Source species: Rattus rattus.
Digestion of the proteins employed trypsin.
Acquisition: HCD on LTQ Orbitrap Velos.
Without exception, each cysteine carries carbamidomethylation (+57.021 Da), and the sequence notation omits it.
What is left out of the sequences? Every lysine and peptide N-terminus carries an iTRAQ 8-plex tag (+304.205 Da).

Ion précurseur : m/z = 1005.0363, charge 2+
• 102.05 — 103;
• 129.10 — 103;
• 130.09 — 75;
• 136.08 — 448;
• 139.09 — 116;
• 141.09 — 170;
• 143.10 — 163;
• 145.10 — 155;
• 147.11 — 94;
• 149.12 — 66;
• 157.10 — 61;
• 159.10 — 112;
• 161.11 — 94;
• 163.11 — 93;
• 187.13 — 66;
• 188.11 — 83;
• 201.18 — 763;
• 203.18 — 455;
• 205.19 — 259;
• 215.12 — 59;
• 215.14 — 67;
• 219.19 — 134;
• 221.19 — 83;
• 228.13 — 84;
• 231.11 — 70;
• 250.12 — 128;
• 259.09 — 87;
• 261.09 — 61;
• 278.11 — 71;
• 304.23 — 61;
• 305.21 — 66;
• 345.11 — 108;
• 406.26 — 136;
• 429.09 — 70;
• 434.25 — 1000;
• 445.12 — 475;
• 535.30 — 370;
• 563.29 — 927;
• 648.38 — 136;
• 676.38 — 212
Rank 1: EEIINYEFDTK
Confidence in the match: 0.90
Mods: only the fixed ones
Monoisotopic mass: 2008.0614 Da
Cleavages seen: 3 of 10
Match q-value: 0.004
Protein: MCTS family member 2 (Hm13, A0A8I6A6G8)
Residues: 151-161
Measured neutral mass: 2008.058 Da
Residues whose order the peaks leave open: I4-K11
Explained peaks:
102.05 immonium E
136.08 immonium Y
228.13 int IN
250.12 int NY-CO
278.11 int NY
305.21 tag ion
406.26 a1+
434.25 b1+
535.30 a2+
563.29 b2+
648.38 a3+
676.38 b3+